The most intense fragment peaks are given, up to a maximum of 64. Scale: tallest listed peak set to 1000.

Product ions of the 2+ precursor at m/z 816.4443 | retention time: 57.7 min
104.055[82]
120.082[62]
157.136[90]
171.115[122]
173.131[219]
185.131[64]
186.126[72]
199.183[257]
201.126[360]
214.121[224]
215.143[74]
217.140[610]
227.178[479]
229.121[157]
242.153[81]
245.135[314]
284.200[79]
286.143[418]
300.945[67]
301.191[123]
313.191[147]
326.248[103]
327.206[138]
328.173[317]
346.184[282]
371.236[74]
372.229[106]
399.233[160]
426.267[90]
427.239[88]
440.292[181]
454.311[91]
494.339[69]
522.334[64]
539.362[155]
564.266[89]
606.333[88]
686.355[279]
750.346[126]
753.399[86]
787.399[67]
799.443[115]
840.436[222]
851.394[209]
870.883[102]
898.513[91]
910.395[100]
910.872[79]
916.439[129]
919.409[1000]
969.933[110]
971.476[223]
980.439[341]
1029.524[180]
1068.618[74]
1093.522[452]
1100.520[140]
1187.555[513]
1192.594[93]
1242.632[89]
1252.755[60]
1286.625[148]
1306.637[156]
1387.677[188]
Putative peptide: LLVNVIETWNM(+15.99)QR (confidence 99%)
Chemical formula: C72H118N20O21S; Theoretical neutral mass: 1630.8501 Da; Mass error: +14.7 ppm; Bond coverage: 8 of 12; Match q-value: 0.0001; Residues the ladder does not order: N10-R13
Ions assigned:
104.055: immonium M
199.183: a2
227.178: b2
313.191: internal VNV
326.248: b3
327.206: internal LVN
440.292: b4
522.334: b5-NH3
539.362: b5
564.266: y4
750.346: y5
787.399: y6-CH4SO
851.394: y6
916.439: y7-CH4SO
980.439: y7
1029.524: y8-CH4SO
1068.618: b9
1093.522: y8
1192.594: y9
1242.632: y10-CH4SO
1306.637: y10

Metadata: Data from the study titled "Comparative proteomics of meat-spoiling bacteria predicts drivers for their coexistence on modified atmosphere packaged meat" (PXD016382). Sample details: material: bacterial cells; medium: meat simulation medium; time: exponential growth phase. The proteins underwent trypsin digestion. The peptide ions were fragmented by HCD; the mass spectrometer was Q Exactive HF-X.